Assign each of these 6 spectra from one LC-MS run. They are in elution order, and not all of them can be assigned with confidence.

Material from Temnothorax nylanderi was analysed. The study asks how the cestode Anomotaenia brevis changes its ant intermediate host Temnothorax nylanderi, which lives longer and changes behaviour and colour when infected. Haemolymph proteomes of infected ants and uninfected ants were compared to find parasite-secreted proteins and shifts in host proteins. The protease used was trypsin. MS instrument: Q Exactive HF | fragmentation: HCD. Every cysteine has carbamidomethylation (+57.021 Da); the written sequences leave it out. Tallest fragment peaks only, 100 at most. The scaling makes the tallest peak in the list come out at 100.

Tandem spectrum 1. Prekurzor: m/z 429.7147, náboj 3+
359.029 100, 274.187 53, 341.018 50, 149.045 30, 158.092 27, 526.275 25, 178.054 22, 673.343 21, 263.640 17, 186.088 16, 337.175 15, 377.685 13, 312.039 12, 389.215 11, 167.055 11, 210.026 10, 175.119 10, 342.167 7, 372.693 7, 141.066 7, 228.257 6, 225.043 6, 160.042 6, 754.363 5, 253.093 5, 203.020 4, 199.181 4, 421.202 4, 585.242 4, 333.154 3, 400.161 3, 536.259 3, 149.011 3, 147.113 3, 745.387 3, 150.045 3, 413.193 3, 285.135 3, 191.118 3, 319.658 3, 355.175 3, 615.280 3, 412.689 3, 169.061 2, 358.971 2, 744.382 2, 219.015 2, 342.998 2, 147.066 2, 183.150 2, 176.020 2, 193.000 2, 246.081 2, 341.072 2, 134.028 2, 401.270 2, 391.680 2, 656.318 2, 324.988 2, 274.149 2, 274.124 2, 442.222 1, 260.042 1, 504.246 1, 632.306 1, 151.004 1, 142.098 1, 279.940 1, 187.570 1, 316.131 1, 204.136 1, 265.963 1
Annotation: no assignments
Suggested sequence: no peptide assigned
Measured neutral mass: 1286.122 Da

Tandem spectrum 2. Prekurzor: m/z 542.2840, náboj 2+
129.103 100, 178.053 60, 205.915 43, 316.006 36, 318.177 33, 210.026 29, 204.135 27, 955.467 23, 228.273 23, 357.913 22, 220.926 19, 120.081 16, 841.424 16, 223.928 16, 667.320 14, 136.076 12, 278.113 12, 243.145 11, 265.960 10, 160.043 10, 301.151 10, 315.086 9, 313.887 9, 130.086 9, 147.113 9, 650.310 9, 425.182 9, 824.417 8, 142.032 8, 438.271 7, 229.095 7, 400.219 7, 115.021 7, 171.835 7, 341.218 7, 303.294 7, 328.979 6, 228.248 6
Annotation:
147.113 y1
204.135 y2
318.177 y3
841.424 y8
955.467 y9
243.145 b2
667.320 b6
129.103 y1-18
130.086 y1-17
301.151 y3-17
400.219 y4-17
229.095 internal NGG
278.113 internal GGY
425.182 internal GGYF
120.081 immonium F
136.076 immonium Y
Suggested sequence: KNGGYFVNGK (prob. 0.95)
Calculated mass: 1082.5509 Da | Measured neutral mass: 1082.553 Da

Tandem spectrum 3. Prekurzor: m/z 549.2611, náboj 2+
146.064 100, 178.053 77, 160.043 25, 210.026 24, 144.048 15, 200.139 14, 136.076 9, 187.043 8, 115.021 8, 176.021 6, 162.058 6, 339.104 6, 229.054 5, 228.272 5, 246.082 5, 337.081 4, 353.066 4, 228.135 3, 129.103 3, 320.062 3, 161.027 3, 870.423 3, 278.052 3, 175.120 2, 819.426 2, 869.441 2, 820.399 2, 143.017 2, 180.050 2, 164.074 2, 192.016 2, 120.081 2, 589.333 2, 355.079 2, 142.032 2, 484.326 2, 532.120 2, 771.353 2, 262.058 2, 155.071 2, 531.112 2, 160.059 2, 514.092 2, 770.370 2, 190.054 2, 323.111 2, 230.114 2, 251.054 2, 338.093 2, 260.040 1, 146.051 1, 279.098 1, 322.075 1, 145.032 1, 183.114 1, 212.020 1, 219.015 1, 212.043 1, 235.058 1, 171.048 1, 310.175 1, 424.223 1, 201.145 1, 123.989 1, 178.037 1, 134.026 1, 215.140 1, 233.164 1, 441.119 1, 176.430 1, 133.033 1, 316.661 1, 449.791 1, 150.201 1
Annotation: no assignments
Suggested sequence: unidentified
Measured neutral mass: 1096.508 Da

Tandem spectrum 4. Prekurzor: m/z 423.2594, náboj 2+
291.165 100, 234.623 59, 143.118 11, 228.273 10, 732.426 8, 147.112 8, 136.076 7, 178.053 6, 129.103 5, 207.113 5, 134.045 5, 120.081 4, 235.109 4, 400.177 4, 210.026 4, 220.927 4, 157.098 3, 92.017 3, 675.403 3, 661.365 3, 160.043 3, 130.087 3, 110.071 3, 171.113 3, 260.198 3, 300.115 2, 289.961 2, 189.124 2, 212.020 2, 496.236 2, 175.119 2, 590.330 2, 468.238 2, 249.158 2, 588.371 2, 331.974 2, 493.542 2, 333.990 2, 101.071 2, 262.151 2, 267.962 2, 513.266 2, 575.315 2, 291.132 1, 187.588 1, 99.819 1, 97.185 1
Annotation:
147.112 y1
260.198 y2
588.371 y6
675.403 y7
732.426 y8
171.113 b2
129.103 y1-18
130.087 y1-17
143.118 a2
Suggested sequence: IGSAVSALK (prob. 0.85)
Calculated mass: 844.5018 Da | Measured neutral mass: 844.504 Da

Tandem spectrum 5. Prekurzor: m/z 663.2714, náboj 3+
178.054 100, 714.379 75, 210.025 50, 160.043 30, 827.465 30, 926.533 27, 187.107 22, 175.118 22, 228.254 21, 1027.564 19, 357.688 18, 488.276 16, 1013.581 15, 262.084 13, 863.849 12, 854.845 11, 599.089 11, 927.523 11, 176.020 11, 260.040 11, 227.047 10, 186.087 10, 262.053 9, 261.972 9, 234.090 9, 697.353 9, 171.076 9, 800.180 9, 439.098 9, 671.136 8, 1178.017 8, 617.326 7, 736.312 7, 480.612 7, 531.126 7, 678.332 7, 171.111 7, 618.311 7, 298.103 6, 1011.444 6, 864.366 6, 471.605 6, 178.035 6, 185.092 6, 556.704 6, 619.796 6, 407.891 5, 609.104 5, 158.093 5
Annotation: no assignments
Suggested sequence: unidentified
Measured neutral mass: 1986.792 Da

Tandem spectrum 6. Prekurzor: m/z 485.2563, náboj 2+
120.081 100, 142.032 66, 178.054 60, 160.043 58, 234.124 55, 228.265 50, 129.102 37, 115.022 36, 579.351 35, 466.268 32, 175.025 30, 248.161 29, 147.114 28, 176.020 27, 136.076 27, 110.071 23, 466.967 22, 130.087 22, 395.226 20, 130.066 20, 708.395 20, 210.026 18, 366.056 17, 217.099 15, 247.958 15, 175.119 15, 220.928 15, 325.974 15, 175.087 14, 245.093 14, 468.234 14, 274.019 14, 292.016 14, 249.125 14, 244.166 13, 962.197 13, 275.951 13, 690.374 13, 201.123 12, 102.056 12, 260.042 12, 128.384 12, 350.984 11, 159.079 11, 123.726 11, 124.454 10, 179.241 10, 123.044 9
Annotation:
147.114 y1
248.161 y2
395.226 y3
466.268 y4
579.351 y5
708.395 y6
129.102 y1-18
130.087 y1-17
245.093 b2-17
234.124 a2
102.056 immonium E
120.081 immonium F
Suggested sequence: NFELAFTK (prob. 0.98)
Calculated mass: 968.4967 Da | Measured neutral mass: 968.498 Da